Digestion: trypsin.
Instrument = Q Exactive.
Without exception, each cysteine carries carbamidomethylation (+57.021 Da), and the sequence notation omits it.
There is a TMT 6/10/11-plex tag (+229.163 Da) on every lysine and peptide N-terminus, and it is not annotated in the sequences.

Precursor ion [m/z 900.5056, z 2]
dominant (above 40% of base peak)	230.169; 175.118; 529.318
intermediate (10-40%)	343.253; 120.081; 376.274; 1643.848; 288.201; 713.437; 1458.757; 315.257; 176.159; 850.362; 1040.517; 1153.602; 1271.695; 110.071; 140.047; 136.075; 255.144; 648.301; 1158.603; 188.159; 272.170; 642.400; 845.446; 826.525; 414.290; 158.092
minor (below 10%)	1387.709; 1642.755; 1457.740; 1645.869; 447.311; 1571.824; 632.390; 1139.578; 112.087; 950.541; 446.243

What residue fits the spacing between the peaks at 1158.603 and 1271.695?
The match is leucine or isoleucine (L/I): gap 113.092, residue mass 113.084.

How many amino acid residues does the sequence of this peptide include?
Its length is 14 residues.

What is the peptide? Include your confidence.
  LADLAIENNISELR, probability 99%

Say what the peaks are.
| m/z | ion |
|---|---|
| 112.087 | imm R-NH3 |
| 158.092 | y1-NH3 |
| 175.118 | y1 |
| 230.169 | tag ion |
| 288.201 | y2 |
| 315.257 | a1 |
| 343.253 | b1 |
| 414.290 | b2 |
| 529.318 | b3 |
| 642.400 | b4 |
| 713.437 | b5 |
| 826.525 | b6 |
| 845.446 | y7 |
| 1158.603 | y10 |
| 1271.695 | y11 |
| 1457.740 | y13 |

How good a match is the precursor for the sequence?
theoretical_mz=900.5069; error=-1.4 ppm.

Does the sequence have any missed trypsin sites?
None.